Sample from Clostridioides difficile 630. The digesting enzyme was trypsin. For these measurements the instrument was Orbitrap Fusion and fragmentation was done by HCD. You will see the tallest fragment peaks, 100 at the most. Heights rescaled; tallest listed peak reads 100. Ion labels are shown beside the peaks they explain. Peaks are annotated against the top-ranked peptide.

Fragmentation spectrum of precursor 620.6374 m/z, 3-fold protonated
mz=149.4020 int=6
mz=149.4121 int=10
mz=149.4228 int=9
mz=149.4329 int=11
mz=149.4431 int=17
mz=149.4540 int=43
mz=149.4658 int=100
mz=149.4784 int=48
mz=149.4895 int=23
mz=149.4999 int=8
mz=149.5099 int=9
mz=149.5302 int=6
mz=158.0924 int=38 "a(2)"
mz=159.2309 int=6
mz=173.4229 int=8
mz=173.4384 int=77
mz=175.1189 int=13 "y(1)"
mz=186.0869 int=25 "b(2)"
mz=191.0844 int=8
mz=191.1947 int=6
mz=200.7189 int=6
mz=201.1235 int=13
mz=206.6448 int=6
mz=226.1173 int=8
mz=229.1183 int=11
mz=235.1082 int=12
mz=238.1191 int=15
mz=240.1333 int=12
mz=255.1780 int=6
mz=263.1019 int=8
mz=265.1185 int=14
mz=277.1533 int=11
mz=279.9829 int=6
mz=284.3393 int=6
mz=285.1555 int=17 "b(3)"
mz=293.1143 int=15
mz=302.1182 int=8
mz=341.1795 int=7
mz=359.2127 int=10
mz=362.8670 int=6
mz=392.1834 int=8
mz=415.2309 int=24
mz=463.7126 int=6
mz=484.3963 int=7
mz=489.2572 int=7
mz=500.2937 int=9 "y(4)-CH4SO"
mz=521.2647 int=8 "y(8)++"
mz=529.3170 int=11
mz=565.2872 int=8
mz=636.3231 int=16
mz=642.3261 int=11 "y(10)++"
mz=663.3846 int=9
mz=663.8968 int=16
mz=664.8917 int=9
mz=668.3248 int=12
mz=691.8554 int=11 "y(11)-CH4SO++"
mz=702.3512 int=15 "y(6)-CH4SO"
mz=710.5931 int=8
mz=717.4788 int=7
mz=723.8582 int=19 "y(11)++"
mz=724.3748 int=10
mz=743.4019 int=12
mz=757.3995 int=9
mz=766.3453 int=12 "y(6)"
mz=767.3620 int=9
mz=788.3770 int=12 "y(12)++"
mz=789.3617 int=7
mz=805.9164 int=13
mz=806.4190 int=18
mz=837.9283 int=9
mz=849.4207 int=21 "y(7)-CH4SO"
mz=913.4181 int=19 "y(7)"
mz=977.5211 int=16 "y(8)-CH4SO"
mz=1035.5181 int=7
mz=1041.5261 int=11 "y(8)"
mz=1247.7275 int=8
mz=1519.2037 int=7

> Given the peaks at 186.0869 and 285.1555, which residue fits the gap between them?
The distance between the peaks is 99.0686, which fits the residue mass of valine (V), 99.0684.

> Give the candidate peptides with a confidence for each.
NAVEYLEKFSDM(ox)NKR
Match confidence: 99%

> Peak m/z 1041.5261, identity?
m/z 1041.5261 is assigned as y(8), that is, the last 8 residues (KFSDMNKR), charge 1+.